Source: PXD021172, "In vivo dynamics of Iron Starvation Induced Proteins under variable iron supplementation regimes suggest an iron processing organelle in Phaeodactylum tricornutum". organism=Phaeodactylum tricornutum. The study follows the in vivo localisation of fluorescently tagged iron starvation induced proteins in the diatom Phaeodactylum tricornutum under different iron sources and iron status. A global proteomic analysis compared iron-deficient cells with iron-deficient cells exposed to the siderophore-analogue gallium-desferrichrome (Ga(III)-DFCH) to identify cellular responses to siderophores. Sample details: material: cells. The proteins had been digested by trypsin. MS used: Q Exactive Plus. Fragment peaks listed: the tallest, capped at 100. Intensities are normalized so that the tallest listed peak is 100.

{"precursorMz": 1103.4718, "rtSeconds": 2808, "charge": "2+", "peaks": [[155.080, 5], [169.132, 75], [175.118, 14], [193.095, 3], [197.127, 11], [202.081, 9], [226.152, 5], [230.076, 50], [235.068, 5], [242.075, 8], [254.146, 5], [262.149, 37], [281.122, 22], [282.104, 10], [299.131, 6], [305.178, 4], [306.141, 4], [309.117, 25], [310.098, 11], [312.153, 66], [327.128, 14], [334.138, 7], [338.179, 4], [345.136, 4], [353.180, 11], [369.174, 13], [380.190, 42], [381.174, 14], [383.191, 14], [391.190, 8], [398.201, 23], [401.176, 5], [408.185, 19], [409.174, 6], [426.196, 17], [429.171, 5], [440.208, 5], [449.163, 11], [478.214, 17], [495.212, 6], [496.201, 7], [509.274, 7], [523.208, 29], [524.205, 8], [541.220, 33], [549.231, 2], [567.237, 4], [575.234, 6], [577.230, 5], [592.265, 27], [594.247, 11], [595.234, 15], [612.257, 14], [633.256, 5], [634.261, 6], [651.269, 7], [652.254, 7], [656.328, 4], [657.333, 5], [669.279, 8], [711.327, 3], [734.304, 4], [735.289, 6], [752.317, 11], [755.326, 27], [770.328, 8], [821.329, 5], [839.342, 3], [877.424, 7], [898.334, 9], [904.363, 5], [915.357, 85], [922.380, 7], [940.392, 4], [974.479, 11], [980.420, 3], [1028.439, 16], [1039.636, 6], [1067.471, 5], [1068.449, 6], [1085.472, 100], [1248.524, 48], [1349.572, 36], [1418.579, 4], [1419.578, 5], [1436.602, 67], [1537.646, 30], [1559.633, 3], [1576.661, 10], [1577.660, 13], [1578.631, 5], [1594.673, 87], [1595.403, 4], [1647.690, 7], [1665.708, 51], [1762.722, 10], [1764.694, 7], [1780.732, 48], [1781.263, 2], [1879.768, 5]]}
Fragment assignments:
ion	m/z
y1 +R	175.118
y2 +S	262.149
y3 +E	391.190
y5 +NS	592.265
y6 +Y	755.326
y7 +C(cam)	915.357
y8 +I	1028.439
y10 +YG	1248.524
y11 +T	1349.572
y12 +S	1436.602
y13 +T	1537.646
y14 +G	1594.673
y15 +A	1665.708
y16 +D	1780.732
b2 +D(cam)G	230.076
b3 +P	327.128
b4 +V	426.196
b5 +D	541.220
b6 +A	612.257
b7 +G	669.279
b8 +T	770.328
y5-17	575.234
y7-17	898.334
y12-18	1418.579
y12-17	1419.578
y14-18	1576.661
y15-18	1647.690
y16-18	1762.722
y18-17(2+)	980.420
b3-18	309.117
b4-18	408.185
b5-18	523.208
b6-18	594.247
b7-18	651.269
b8-18	752.317
b9-18	839.342
a2	202.081
a3	299.131
a4	398.201
GP internal	155.080
PV-28 internal	169.132
PV internal	197.127
GPV internal	254.146
PVD internal	312.153
DAGT internal	345.136
GPVD internal	369.174
PVDA internal	383.191
PVDAG internal	440.208
y14-18 iso1	1577.660
Top candidate: D(cam)GPVDAGTSTYGIC(cam)YNSESR - 65%; anything else - 35%